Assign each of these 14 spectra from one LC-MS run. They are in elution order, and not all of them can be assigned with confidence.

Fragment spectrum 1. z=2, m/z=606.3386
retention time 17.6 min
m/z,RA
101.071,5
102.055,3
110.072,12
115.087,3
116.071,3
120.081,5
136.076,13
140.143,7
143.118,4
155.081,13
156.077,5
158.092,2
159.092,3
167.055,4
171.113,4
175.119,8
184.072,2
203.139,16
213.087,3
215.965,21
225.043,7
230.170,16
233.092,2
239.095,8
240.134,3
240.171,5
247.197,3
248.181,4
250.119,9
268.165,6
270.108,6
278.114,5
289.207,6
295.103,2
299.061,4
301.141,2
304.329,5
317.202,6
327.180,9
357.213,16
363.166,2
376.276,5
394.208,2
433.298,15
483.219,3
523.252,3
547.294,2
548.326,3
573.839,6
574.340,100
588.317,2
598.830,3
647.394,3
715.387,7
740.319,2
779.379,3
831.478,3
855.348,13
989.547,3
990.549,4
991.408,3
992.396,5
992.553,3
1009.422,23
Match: [TMT6plex]-SM[Oxidation]TVDGK[TMT6plex]
Certainty: likely
Next best: n/a
Marked peaks:
precursor-CH4SO++: 574.340
intact tag: 230.170
y2: 433.298
b5-CH4SO: 715.387
a1: 289.207
b1: 317.202
y1: 376.276
b5: 779.379
y6-CH4SO: 831.478
y4: 647.394
y3: 548.326

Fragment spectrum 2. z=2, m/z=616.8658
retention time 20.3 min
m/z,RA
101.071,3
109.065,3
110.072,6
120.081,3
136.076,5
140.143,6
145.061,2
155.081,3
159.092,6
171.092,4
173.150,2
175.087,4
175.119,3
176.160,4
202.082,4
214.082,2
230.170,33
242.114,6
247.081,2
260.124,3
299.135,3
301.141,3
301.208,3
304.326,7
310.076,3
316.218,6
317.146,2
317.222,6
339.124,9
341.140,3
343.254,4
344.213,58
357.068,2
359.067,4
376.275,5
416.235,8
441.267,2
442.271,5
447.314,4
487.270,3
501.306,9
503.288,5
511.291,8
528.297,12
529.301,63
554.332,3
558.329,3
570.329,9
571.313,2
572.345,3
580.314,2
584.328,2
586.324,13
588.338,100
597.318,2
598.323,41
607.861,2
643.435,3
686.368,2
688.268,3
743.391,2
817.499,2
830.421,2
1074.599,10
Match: [TMT6plex]-ADSSPVK[TMT6plex]A
Certainty: possible
Next best: n/a
Marked peaks:
intact tag: 230.170
b2: 416.235
y2: 447.314
b1: 301.208
b7++: 572.345
y4: 643.435
precursor-H2O++: 607.861
y6: 817.499

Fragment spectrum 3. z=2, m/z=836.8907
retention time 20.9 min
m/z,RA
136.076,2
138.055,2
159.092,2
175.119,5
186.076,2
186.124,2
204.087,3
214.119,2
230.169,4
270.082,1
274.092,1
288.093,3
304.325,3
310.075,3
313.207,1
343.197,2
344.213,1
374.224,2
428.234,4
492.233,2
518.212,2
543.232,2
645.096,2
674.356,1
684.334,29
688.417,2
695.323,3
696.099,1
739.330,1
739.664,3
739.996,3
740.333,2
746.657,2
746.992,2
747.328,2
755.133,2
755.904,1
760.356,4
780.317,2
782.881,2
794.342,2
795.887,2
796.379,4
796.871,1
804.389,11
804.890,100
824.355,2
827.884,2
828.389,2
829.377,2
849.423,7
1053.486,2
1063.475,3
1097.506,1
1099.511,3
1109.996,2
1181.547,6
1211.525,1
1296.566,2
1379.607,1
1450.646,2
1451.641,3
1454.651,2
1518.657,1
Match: not identified

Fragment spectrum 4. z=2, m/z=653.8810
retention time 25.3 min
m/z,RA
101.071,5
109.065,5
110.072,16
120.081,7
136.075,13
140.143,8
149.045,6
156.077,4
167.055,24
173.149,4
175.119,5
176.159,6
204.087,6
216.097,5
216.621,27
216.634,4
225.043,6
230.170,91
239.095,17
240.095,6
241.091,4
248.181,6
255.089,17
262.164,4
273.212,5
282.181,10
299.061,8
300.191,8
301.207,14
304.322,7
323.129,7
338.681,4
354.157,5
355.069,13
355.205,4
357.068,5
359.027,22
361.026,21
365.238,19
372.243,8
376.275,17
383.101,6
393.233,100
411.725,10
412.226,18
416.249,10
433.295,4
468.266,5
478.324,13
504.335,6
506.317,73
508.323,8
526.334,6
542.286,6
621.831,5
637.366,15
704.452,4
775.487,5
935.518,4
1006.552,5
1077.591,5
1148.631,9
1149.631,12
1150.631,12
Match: [TMT6plex]-ATQC[Carbamidomethyl]LAGK[TMT6plex]
Certainty: possible
Next best: n/a
Marked peaks:
intact tag: 230.170
y1: 376.275
b1: 301.207
y3: 504.335
immonium Q: 101.071
y7: 1006.552
a1: 273.212
y2: 433.295

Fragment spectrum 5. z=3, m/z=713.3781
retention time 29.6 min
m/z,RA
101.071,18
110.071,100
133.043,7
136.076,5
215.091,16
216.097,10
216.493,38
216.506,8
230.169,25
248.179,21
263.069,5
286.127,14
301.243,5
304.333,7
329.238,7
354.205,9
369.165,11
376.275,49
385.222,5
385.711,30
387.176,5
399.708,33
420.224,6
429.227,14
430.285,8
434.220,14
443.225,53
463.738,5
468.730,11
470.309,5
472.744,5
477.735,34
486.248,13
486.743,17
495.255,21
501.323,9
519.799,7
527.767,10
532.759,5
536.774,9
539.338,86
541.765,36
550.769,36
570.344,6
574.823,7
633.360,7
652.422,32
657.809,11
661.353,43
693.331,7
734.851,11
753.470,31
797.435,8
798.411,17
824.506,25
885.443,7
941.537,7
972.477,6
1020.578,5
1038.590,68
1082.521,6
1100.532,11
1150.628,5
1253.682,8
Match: [TMT6plex]-VTAC[Carbamidomethyl]HSSQPN[Deamidated]ATLYK[TMT6plex] with an M+2 precursor
Certainty: probable
Next best: [TMT6plex]-VTAC[Carbamidomethyl]HSSQPNATLYK[TMT6plex] with an M+3 precursor (unlikely)
Modified residues: a TMT 6/10/11-plex tag on the N-terminus, carbamidomethylation on C4, deamidation on N10 and a TMT 6/10/11-plex tag on K15 | Cleavages seen: 13 of 14 | Protein: Thyroxine-binding globulin (SERPINA7, P05543) | Order not fixed by the main ion series: P9-N10
Marked peaks (top candidate):
immonium H: 110.071
y2: 539.338
b6++: 443.225
y1: 376.275
b4: 661.353
b8-H2O++: 541.765
b8++: 550.769
b7-H2O++: 477.735
b5++: 399.708
y3: 652.422
y4: 753.470
intact tag: 230.169
y5: 824.506
immonium Q: 101.071
b5: 798.411
b7++: 486.743
b6-H2O++: 434.220
b8: 1100.532
internal SQ: 216.097
b3: 501.323
b2: 430.285
a4: 633.360
b1: 329.238
immonium C(cam): 133.043
b6: 885.443
b7: 972.477
b8-H2O: 1082.521
immonium Y: 136.076
a1: 301.243

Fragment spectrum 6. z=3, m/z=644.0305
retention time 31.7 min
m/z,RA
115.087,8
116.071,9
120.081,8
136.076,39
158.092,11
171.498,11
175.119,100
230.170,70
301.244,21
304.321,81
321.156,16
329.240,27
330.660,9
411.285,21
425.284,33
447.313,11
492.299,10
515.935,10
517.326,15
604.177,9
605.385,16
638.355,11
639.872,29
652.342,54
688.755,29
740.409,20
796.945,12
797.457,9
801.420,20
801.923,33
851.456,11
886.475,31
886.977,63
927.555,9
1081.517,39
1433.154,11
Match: [TMT6plex]-VYK[TMT6plex]PSAGN[Deamidated]NSLYR with an M+2 precursor
Certainty: likely
Next best: [TMT6plex]-VYK[TMT6plex]PSAGNNSLYR with an M+3 precursor (unlikely)
Protein: Beta-2-glycoprotein 1 (APOH, P02749)
Marked peaks (top candidate):
y1: 175.119
intact tag: 230.170
y5: 652.342
immonium Y: 136.076
b3++: 425.284
b1: 329.240
a1: 301.244
y2-NH3: 321.156
b5++: 517.326
y1-NH3: 158.092
b2: 492.299

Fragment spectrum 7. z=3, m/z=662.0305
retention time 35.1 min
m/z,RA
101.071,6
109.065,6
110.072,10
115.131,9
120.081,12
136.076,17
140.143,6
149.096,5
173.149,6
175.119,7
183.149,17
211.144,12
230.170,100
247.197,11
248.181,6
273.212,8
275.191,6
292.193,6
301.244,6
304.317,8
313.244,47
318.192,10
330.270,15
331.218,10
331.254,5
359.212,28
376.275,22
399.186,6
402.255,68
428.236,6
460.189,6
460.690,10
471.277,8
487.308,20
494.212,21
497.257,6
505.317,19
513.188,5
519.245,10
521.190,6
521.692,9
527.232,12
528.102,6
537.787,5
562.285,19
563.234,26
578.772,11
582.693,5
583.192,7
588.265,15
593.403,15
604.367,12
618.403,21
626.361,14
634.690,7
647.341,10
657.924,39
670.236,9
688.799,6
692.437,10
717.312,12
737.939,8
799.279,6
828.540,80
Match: [TMT6plex]-EC[Trioxidation]C[Carbamidomethyl]EK[TMT6plex]PLLEK[TMT6plex]
Certainty: probable
Next best: n/a
Modified residues: a TMT 6/10/11-plex tag on the N-terminus, trioxidation on C2, carbamidomethylation on C3, a TMT 6/10/11-plex tag on K5 and a TMT 6/10/11-plex tag on K10 | Precursor error: +3.6 ppm | Cleavages seen: 8 of 9 | Protein: Albumin (ALB, P02768) | Order not fixed by the main ion series: P6-L7
Marked peaks:
intact tag: 230.170
y5: 828.540
y7++: 657.924
b1: 359.212
y1: 376.275
y3: 618.403
y2-H2O: 487.308
y2: 505.317
y6++: 593.403
b5++: 578.772
internal C[Carbamidomethyl]EK[TMT6plex]: 647.341
a1: 331.218
b3: 670.236
y8++: 737.939
b4: 799.279

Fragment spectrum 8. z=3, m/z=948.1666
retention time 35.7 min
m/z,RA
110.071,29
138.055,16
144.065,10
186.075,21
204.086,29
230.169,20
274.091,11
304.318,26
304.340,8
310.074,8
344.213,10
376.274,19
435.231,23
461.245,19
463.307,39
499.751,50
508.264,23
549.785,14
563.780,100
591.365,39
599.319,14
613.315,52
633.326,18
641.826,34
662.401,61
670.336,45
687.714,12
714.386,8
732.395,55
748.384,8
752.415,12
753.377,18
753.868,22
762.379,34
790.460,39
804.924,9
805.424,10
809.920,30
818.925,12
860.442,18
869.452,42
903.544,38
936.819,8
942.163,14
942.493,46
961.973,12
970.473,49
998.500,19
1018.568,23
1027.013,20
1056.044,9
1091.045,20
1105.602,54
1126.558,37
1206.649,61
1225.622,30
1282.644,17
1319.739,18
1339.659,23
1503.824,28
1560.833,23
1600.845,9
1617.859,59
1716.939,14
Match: [TMT6plex]-NN[Deamidated]ATVHEQVGGPSLTSDLQAQSK[TMT6plex] with an M+2 precursor
Certainty: likely
Next best: [TMT6plex]-N[Deamidated]NATVHEQVGGPSLTSDLQAQSK[TMT6plex] with an M+2 precursor (unlikely)
Protein: Vitronectin (VTN, P04004)
Marked peaks (top candidate):
y9: 1206.649
y4: 662.401
y14: 1617.859
y8: 1105.602
b4-H2O: 613.315
y2: 463.307
y5: 790.460
y3: 591.365
y6: 903.544
immonium H: 110.071
y12: 1503.824
y7: 1018.568
y13: 1560.833
intact tag: 230.169
y1: 376.274
y10: 1319.739
y15: 1716.939
y12++: 752.415
b1: 344.213
y18++: 1056.044
y14-NH3: 1600.845

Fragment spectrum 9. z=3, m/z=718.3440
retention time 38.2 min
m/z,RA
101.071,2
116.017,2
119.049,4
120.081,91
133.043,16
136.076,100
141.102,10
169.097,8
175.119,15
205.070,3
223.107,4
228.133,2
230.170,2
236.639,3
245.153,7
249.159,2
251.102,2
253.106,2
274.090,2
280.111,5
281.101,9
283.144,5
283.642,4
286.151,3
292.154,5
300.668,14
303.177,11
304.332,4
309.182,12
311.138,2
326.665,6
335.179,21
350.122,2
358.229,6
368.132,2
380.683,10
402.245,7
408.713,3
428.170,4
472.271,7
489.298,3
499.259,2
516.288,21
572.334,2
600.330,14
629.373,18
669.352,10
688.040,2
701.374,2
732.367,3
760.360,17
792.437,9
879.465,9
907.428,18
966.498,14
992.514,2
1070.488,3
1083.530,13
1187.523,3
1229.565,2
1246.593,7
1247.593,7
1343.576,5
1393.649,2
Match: [TMT6plex]-QNQC[Carbamidomethyl]FYN[Deamidated]SSYLNVQR with an M+2 precursor
Certainty: probable
Next best: n/a
Modified residues: a TMT 6/10/11-plex tag on the N-terminus, carbamidomethylation on C4 and deamidation on N7 | Cleavages seen: 14 of 14 | Protein: Alpha-1-acid glycoprotein 2 (ORM2, P19652) | Order not fixed by the main ion series: none
Marked peaks:
immonium Y: 136.076
immonium F: 120.081
y4: 516.288
y5: 629.373
b5: 907.428
b4: 760.360
immonium C(cam): 133.043
y1: 175.119
y8: 966.498
b3: 600.330
y2: 303.177
y6: 792.437
y7: 879.465
b2: 472.271
y3: 402.245
b1: 358.229
internal FY-CO: 283.144
internal SY-CO: 223.107
a4: 732.367
y2-NH3: 286.151
b6: 1070.488
internal LN: 228.133
a3: 572.334
intact tag: 230.170
internal FY: 311.138
internal SY: 251.102
immonium Q: 101.071
y4-NH3: 499.259

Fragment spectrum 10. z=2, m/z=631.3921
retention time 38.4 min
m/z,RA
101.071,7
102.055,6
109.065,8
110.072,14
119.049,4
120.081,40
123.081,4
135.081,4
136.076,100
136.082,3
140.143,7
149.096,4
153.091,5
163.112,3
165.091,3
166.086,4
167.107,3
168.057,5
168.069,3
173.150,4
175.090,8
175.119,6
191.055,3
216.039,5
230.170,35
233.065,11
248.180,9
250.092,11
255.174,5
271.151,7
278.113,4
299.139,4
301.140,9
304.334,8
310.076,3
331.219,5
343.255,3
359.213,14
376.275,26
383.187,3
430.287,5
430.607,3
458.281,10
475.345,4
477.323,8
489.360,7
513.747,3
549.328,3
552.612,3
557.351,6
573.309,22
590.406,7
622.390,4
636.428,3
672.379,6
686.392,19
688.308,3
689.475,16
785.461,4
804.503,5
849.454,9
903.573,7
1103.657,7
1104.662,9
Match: [TMT6plex]-EVDVLTK[TMT6plex]
Certainty: confident
Next best: n/a
Modified residues: a TMT 6/10/11-plex tag on the N-terminus and a TMT 6/10/11-plex tag on K7 | Precursor error: +0.1 ppm | Cleavages seen: 6 of 6 | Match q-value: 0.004 | Protein: Apolipoprotein B-100 (APOB, P04114) | Order not fixed by the main ion series: none
Marked peaks:
intact tag: 230.170
y1: 376.275
b3: 573.309
y4: 689.475
b1: 359.213
b2: 458.281
y2: 477.323
y3: 590.406
y6: 903.573
immonium E: 102.055
b4: 672.379
y5: 804.503
a1: 331.219
a2: 430.287
precursor-H2O++: 622.390
b5: 785.461

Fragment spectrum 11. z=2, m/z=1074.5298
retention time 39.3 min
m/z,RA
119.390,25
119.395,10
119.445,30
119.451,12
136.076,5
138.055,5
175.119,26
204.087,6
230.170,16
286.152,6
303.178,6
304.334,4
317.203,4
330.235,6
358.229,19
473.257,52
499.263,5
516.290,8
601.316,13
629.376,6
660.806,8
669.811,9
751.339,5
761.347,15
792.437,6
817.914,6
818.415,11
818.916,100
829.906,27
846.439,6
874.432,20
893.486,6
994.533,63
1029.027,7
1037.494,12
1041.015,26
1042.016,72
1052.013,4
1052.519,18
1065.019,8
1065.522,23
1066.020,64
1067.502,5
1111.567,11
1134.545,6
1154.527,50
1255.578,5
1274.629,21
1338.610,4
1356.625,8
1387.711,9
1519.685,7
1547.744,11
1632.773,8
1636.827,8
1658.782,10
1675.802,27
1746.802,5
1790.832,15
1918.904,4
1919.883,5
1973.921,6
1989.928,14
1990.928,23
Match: [TMT6plex]-QDQC[Carbamidomethyl]IYN[Deamidated]TTYLNVQR with an M+2 precursor
Certainty: probable
Next best: n/a
Modified residues: a TMT 6/10/11-plex tag on the N-terminus, carbamidomethylation on C4 and deamidation on N7 | Cleavages seen: 13 of 14 | Protein: Alpha-1-acid glycoprotein 1 (ORM1, P02763) | Order not fixed by the main ion series: N12-V13
Marked peaks:
precursor-NH3++ iso2: 1066.020
y8: 994.533
b2: 473.257
y1: 175.119
precursor-NH3++ iso1: 1065.522
b5: 874.432
b1: 358.229
intact tag: 230.170
b4: 761.347
b3: 601.316
b6: 1037.494
precursor-NH3++: 1065.019
y4: 516.290
y7: 893.486
a1: 330.235
y2-NH3: 286.152
y5: 629.376
y2: 303.178
a5: 846.439
y6: 792.437
immonium Y: 136.076
y4-NH3: 499.263

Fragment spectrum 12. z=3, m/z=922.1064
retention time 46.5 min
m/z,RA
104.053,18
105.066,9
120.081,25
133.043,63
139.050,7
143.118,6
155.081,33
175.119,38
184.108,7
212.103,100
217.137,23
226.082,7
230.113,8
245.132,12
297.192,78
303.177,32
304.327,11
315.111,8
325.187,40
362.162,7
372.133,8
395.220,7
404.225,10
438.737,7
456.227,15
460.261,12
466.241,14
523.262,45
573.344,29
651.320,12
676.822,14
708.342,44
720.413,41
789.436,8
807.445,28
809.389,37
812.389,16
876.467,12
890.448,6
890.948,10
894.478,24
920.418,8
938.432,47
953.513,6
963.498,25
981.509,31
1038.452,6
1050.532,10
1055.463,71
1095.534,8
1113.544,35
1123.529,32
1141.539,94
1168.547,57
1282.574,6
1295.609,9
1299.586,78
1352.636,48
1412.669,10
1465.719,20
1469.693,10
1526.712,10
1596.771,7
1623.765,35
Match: [TMT6plex]-TELFSSSC[Carbamidomethyl]PGGIMLN[Deamidated]ETGQGYQR with an M+2 precursor
Certainty: probable
Next best: n/a
Modified residues: a TMT 6/10/11-plex tag on the N-terminus, carbamidomethylation on C8 and deamidation on N15 | Cleavages seen: 19 of 22 | Protein: Apolipoprotein M (APOM, O95445) | Order not fixed by the main ion series: T1-E2, P9-G10, L14-N15
Marked peaks:
internal PGG: 212.103
b8: 1141.539
immonium C(cam): 133.043
b11: 1352.636
y8: 938.432
y4: 523.262
y6: 708.342
b4: 720.413
internal PGGI: 325.187
y1: 175.119
y7: 809.389
a8: 1113.544
internal PG: 155.081
y2: 303.177
b8-H2O: 1123.529
b7: 981.509
b3: 573.344
b5: 807.445
immonium F: 120.081
b7-H2O: 963.498
b6: 894.478
internal IM-CO: 217.137
b12: 1465.719
immonium M: 104.053
internal PGGIM: 456.227
y3: 466.241
b2: 460.261
b6-H2O: 876.467
internal IM: 245.132
y5: 651.320
b10: 1295.609
internal C[Carbamidomethyl]PGG: 372.133
y8-H2O: 920.418
internal C[Carbamidomethyl]PG: 315.111
b5-H2O: 789.436
b13: 1596.771
a7: 953.513

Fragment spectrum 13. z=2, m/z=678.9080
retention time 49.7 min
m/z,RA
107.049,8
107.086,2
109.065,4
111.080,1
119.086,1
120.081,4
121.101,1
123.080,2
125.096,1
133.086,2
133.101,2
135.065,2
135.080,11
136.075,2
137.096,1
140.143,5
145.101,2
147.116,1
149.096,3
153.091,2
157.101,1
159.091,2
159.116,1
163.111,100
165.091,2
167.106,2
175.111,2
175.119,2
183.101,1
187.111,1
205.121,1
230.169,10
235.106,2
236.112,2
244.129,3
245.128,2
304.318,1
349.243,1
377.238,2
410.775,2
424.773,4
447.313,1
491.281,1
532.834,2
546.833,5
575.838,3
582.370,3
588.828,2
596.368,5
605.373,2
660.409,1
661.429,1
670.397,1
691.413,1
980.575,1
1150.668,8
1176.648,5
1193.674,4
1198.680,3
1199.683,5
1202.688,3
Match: [TMT6plex]-FNK[TMT6plex]PFVF
Certainty: possible
Next best: n/a
Marked peaks:
intact tag: 230.169
b5++: 546.833
b6++: 596.368
immonium F: 120.081
b1: 377.238
y6: 980.575
b2: 491.281
a1: 349.243
precursor-NH3++: 670.397

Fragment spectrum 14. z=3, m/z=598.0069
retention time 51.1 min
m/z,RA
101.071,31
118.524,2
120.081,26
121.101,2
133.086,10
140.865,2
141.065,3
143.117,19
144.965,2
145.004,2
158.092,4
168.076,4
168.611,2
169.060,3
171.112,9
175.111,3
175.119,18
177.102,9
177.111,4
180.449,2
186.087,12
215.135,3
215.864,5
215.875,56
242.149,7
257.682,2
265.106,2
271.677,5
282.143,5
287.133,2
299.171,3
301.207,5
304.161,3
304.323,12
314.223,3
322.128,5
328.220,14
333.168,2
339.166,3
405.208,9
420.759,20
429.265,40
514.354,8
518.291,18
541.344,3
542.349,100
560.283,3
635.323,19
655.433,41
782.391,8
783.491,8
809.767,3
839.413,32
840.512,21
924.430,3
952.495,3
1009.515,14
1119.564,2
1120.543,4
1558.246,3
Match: [TMT6plex]-AQLLQGLGFN[Deamidated]LTER with an M+2 precursor
Certainty: probable
Next best: n/a
Modified residues: a TMT 6/10/11-plex tag on the N-terminus and deamidation on N10 | Cleavages seen: 10 of 13 | Protein: Corticosteroid-binding globulin (SERPINA6, P08185) | Order not fixed by the main ion series: L7-N10
Marked peaks:
b3: 542.349
b4: 655.433
b2: 429.265
immonium Q: 101.071
immonium F: 120.081
b6: 840.512
internal GL-CO: 143.117
y4: 518.291
y1: 175.119
internal QG: 186.087
y3: 405.208
internal GL: 171.112
a3: 514.354
b5: 783.491
internal QL: 242.149
b1: 301.207
y1-NH3: 158.092
y2: 304.161
internal LQG: 299.171
y2-NH3: 287.133

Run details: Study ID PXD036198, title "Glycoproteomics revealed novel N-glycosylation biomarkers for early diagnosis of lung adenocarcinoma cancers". Sample: Homo sapiens. The study asked whether plasma protein N-glycosylation sites can serve as biomarkers for early diagnosis of lung adenocarcinoma. Plasma from stage I lung adenocarcinoma patients and healthy controls was TMT-labelled, enriched for N-glycopeptides and analysed by LC-MS/MS. Only a few fraction runs of one multiplexed set are deposited here. Conditions of this sample: material: blood plasma; extract: HILIC-enriched N-glycopeptides, deglycosylated with PNGase F; mixed groups: stage I lung adenocarcinoma and healthy controls. Digestion enzyme: trypsin. Fragmentation was carried out by HCD, with Q Exactive HF as the instrument.